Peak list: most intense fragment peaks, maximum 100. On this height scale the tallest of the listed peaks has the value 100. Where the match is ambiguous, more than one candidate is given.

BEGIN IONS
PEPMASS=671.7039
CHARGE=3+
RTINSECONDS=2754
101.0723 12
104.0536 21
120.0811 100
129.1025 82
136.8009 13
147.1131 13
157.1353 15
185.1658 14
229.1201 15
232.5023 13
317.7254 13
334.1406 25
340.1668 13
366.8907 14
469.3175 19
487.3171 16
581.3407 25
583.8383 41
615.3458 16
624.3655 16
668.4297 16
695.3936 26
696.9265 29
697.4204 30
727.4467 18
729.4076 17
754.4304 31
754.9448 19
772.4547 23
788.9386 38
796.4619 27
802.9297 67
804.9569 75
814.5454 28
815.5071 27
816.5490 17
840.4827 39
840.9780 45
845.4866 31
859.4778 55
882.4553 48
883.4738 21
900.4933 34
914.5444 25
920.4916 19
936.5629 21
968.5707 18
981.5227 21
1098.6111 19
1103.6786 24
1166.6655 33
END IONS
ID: ADFATDLITEIKAHALGAR
Chance of being right: 0.90
Elemental formula: C89H145N25O28
Observed mass: 2012.090 Da
Order not fixed by the main ion series: A1-F3, T9-E10, I11-K12, H14-R19
Ion assignments: Imm-F at 120.08, b(3) at 334.14, y(11)++ at 583.84, y(6) at 624.37, y(7) at 695.39, y(13)++ at 696.93, y(14)++ at 754.43, y(15)++ at 804.96, y(16)++ at 840.48, y(16)++ 13C at 840.98, y(9) at 936.56, y(11) at 1166.67

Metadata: The sample comes from Desulfofundulus sp. TPOSR. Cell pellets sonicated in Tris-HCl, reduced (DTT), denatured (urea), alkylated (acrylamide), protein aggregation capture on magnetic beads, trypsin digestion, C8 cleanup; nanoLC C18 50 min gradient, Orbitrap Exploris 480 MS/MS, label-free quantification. Recorded for this sample: strain: TPOSR (DSM 110707); genome: GCF_011393055.1; material: cells; treatment: lactate (20 mM) as electron donor; time: mid-exponential phase. Protease for the digest: trypsin. For these measurements the instrument was Orbitrap Exploris 480 and fragmentation was done by HCD.